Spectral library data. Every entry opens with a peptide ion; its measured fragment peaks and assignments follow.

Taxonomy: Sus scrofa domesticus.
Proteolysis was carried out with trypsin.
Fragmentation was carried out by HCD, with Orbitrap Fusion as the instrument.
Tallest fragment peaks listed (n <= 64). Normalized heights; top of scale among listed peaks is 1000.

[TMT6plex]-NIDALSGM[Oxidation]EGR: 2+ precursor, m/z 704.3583
mz[101.071]=57
mz[102.055]=39 Imm-E
mz[110.071]=135
mz[136.075]=75
mz[149.543]=44
mz[149.552]=78
mz[149.563]=97
mz[149.573]=56
mz[158.092]=76 y1-NH3+
mz[173.149]=45
mz[175.119]=146 y1+
mz[176.159]=37
mz[186.153]=38
mz[188.159]=59
mz[230.170]=570 tag ion
mz[232.140]=144 y2+
mz[248.180]=295
mz[272.191]=40
mz[273.212]=97
mz[294.654]=37
mz[316.218]=41 a1+
mz[344.212]=143 b1+
mz[358.228]=92
mz[359.213]=35
mz[376.275]=199
mz[429.301]=47 a2+
mz[433.296]=62
mz[457.297]=41 b2+
mz[459.277]=47
mz[463.307]=311
mz[534.345]=39
mz[542.313]=36
mz[569.299]=45
mz[572.323]=198 b3+
mz[576.391]=89
mz[629.339]=217
mz[634.322]=34
mz[643.359]=105 b4+
mz[645.369]=34
mz[647.818]=78
mz[649.369]=35
mz[663.353]=39
mz[663.849]=70
mz[668.029]=47
mz[668.362]=64
mz[668.698]=46
mz[671.855]=37
mz[672.358]=1000 p-CH4SO++
mz[682.016]=55
mz[682.684]=36
mz[696.846]=55
mz[734.368]=43
mz[756.442]=72 b5+
mz[772.392]=229 y8-CH4SO+
mz[884.460]=42
mz[887.420]=53 y9-CH4SO+
mz[893.956]=40
mz[900.491]=69 b7+
mz[1000.502]=44 y10-CH4SO+
mz[1114.547]=40
mz[1185.581]=79
mz[1186.580]=142
mz[1189.592]=90
mz[1251.589]=38
Probability correct: 99%

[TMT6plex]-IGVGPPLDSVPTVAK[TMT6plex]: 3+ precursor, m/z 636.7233
mz[102.055]=57
mz[120.081]=577
mz[136.076]=341
mz[143.118]=61
mz[149.563]=49
mz[171.112]=100
mz[176.107]=53
mz[181.097]=84
mz[199.107]=75
mz[213.087]=50
mz[221.128]=279
mz[230.170]=582 tag ion
mz[248.180]=87
mz[249.123]=88
mz[254.149]=99 internal VGP
mz[272.160]=59 internal TVA
mz[318.165]=76
mz[327.213]=156
mz[343.254]=70 b1+
mz[347.192]=62
mz[368.215]=57
mz[372.744]=71 y5++
mz[376.275]=972 y1+
mz[400.276]=96 b2+
mz[416.249]=123
mz[423.223]=62 internal PPLD
mz[447.312]=412 y2+
mz[471.349]=74 a3+
mz[487.308]=97
mz[493.218]=134
mz[499.344]=205 b3+
mz[505.318]=646
mz[546.381]=234 y3+
mz[556.365]=798 b4+
mz[570.272]=52
mz[576.280]=181
mz[588.355]=59
mz[606.365]=986
mz[608.245]=159
mz[616.348]=53
mz[620.803]=61
mz[647.428]=171 y4+
mz[653.418]=75 b5+
mz[657.413]=63
mz[677.327]=131
mz[705.322]=587
mz[735.422]=81
mz[744.481]=637 y5+
mz[753.433]=427
mz[836.470]=64
mz[840.390]=122
mz[854.480]=219
mz[863.555]=53 b7+
mz[868.385]=336
mz[897.410]=51
mz[925.406]=1000
mz[941.398]=59
mz[978.580]=100 b8+
mz[1010.494]=133
mz[1038.489]=237
mz[1047.602]=176 b9-H2O+
mz[1065.612]=111 b9+
mz[1121.526]=191
mz[1139.536]=87
Probability correct: 99%

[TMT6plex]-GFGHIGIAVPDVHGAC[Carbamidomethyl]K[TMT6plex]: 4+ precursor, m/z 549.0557
mz[110.071]=1000 Imm-H
mz[120.081]=35 Imm-F
mz[143.118]=191 internal IG-CO
mz[166.061]=53
mz[167.092]=29 internal GH-CO
mz[171.113]=120 internal IG
mz[173.491]=55
mz[175.119]=25
mz[185.092]=30 internal PD-CO
mz[195.087]=65 internal GH
mz[197.128]=30 internal VP
mz[209.139]=31 internal VH-CO
mz[213.087]=204 internal PD
mz[220.108]=52
mz[230.170]=250 tag ion
mz[237.134]=100 internal VH
mz[242.150]=207 internal GIA
mz[248.181]=44
mz[284.197]=31 internal IGI
mz[287.192]=57 b1+
mz[300.676]=483
mz[312.155]=88 internal VPD
mz[314.674]=492 b4++
mz[323.234]=29
mz[343.254]=26
mz[357.218]=42
mz[371.216]=88 b5++
mz[376.276]=139 y1+
mz[399.727]=481 b6++
mz[401.215]=288 y5++
mz[406.265]=67 a2+
mz[421.219]=50
mz[433.230]=25
mz[434.260]=133 b2+
mz[442.271]=175
mz[449.214]=52 internal PDVH
mz[450.750]=75 y6++
mz[451.287]=31
mz[456.269]=146 b7++
mz[463.287]=70 a3+
mz[491.281]=890 b3+
mz[506.236]=29 internal PDVHG
mz[536.306]=211 y2+
mz[554.350]=26
mz[556.789]=184 y8++
mz[561.356]=51
mz[577.272]=30 internal PDVHGA
mz[584.350]=55
mz[600.345]=279 a4+
mz[607.343]=182 y3+
mz[621.283]=28
mz[628.340]=503 b4+
mz[663.362]=27
mz[664.365]=774 y4+
mz[680.391]=32
mz[741.425]=32 b5+
mz[798.445]=53 b6+
mz[800.434]=42
mz[801.424]=192 y5+
mz[840.476]=33
mz[900.491]=50 y6+
mz[982.566]=29 b8+
mz[1015.518]=28 y7+
mz[1112.571]=163 y8+
Probability correct: 99%

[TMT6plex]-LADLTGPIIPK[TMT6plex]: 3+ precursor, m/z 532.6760
mz[110.071]=14
mz[120.081]=102
mz[136.076]=67
mz[155.081]=57 internal GP
mz[173.490]=40
mz[173.500]=14
mz[175.119]=20
mz[183.149]=197 internal PI-CO
mz[211.144]=52 internal PI
mz[230.170]=290 tag ion
mz[235.107]=31
mz[237.168]=149 y2++
mz[240.170]=37
mz[248.180]=29
mz[268.165]=22 internal GPI
mz[315.259]=31 a1+
mz[331.217]=22
mz[343.254]=52 b1+
mz[344.214]=14
mz[354.218]=16
mz[363.223]=146
mz[375.271]=14
mz[376.275]=379 y1+
mz[377.737]=15
mz[391.734]=58
mz[414.291]=43 b2+
mz[428.307]=16
mz[444.301]=26
mz[447.312]=52
mz[463.307]=137
mz[472.326]=26
mz[473.328]=1000 y2+
mz[489.360]=18
mz[528.314]=22
mz[529.318]=405 b3+
mz[541.391]=15
mz[560.396]=20
mz[573.341]=108
mz[586.412]=74 y3+
mz[610.375]=54
mz[614.407]=27 a4+
mz[618.347]=41
mz[632.379]=22
mz[642.354]=22
mz[642.401]=111 b4+
mz[660.376]=155
mz[671.429]=18
mz[686.417]=17
mz[699.423]=28
mz[715.454]=29 a5+
mz[721.393]=16
mz[725.405]=67
mz[743.449]=138 b5+
mz[749.388]=36
mz[755.448]=22
mz[756.446]=34
mz[772.473]=16 a6+
mz[773.460]=74
mz[782.459]=86 b6-H2O+
mz[800.470]=542 b6+
mz[897.522]=45 b7+
mz[982.611]=78 a8+
mz[987.552]=35
mz[1010.606]=67 b8+
Probability correct: 99%